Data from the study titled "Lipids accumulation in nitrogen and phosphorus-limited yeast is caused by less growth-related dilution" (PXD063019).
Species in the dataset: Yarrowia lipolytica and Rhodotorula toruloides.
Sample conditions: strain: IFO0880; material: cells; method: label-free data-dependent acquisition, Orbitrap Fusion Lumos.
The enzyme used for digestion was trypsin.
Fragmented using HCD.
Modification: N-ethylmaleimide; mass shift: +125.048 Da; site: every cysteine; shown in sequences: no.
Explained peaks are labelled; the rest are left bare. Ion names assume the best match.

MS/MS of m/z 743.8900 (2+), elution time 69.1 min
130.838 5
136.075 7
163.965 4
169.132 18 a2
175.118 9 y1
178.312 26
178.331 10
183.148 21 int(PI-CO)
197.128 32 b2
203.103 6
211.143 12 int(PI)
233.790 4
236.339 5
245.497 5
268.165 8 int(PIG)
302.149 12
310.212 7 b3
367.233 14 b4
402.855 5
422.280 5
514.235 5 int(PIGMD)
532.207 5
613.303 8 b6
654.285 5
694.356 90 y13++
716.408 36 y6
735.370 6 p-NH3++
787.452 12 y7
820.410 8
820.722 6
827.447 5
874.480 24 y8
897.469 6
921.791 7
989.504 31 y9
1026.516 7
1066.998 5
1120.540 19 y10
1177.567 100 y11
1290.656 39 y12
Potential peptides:
1. VPIGMDSAPVMTLR 0.99
Calculated mass: 1485.7684 Da
Precursor mass error: -2.0 ppm
Explained intensity: 77%
Backbone bonds with an ion: 9 of 13
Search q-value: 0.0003
Neutral mass: 1485.765 Da
Stretches of unproven order: P9-L13